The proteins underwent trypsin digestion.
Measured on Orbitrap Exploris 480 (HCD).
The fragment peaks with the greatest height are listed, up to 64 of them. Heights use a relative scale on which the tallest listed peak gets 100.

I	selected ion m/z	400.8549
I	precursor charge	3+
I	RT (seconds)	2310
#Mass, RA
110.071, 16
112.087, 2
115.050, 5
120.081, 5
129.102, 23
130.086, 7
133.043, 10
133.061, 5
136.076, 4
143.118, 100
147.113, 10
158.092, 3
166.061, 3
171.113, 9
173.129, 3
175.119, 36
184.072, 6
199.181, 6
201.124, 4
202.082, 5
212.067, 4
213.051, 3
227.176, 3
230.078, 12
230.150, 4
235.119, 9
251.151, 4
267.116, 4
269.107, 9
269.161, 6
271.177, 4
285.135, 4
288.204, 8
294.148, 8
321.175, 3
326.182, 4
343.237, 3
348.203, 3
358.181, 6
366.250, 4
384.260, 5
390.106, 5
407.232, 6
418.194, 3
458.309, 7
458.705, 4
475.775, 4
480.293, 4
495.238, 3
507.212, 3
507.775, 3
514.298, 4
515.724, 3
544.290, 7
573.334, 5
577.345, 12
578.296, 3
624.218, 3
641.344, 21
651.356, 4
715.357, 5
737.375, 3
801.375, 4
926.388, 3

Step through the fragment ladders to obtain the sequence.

Precursor record: m/z 400.8549 | charge 3+ | neutral mass 1199.543 Da.

y series, reading in from the C-terminus, initial value water plus a proton (19.018):
y1 147.113: +128.095 = K
y2 294.148: +147.035 = M(+15.99)
y3 407.232: +113.084 = L/I
y4 544.290: +137.058 = H
y5 641.344: +97.054 = P
y6 801.375: +160.031 = C(+57.02)
How far from the last y ion to MH+? 399.18 = a gap of unknown composition

Together the steps give <399.18>C[Carbamidomethyl]PHLM[Oxidation]K, with each open stretch written as its mass. L stands for leucine or isoleucine, which have the same mass.

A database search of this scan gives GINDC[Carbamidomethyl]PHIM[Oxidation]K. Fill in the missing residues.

GIND accounts for the 399.18 gap (calc. 399.175).
The peptide's calculated mass is 1199.543 Da.

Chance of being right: 99%
Peak annotations: 143.118 is a2, 129.102 is y1-18, 641.344 is y5, 110.071 is H immonium, 577.345 is y5-64, 230.078 is int(ND), 133.043 is C(cam) immonium, 147.113 is y1, 171.113 is b2, 235.119 is int(PH), 294.148 is y2, 544.290 is y4, 130.086 is y1-17, 407.232 is y3, 390.106 is int(NDC[Carbamidomethyl]), 202.082 is int(ND-28), 230.150 is y2-64, 458.705 is y7(2+), 480.293 is y4-64, 251.151 is int(HI), 801.375 is y6, 737.375 is y6-64, 321.175 is y5(2+), 495.238 is int(PHIM[Oxidation]), 515.724 is y8(2+), 348.203 is int(PHI), 507.212 is y8-17(2+)